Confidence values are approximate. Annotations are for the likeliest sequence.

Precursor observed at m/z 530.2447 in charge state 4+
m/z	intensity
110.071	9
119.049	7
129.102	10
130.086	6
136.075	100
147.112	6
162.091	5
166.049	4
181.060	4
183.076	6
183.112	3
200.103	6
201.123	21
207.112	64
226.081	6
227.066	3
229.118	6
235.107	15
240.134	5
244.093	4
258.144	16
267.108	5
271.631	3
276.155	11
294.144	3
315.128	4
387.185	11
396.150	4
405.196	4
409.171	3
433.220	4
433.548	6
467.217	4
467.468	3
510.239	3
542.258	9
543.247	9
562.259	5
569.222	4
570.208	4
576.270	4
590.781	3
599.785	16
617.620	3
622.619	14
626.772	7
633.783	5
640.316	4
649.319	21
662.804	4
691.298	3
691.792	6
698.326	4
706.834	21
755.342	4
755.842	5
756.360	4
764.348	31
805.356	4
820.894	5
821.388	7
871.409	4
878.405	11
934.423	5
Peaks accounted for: 147.112 y1; 276.155 y2; 405.196 y3; 542.258 y4; 271.631 y4^2; 543.247 y8^2; 599.785 y9^2; 649.319 y10^2; 433.220 y10^3; 706.834 y11^2; 764.348 y12^2; 820.894 y13^2; 878.405 y14^2; 235.107 b2; 129.102 y1-H2O; 130.086 y1-NH3; 258.144 y2-H2O; 387.185 y3-H2O; 590.781 y9-H2O^2; 640.316 y10-H2O^2; 698.326 y11-NH3^2; 755.342 y12-H2O^2; 755.842 y12-NH3^2; 207.112 a2; 200.103 int. AQ; 201.123 int. DL-CO; 229.118 int. DL; 244.093 int. QD; 267.108 int. EH; 315.128 int. AQD; 396.150 int. EEH; 110.071 imm H; 136.075 imm Y
ID: YAQDLDDVIREEEHEEK
ID confidence: firm
Theoretical neutral mass: 2116.9549 Da; Bonds covered: 12 of 16; Protein's organism: Homo sapiens; Observed mass: 2116.950 Da; Stretches of unproven order: Y1-A2, R10-E13

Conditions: Species of origin: Homo sapiens. Fragmentation was carried out by HCD.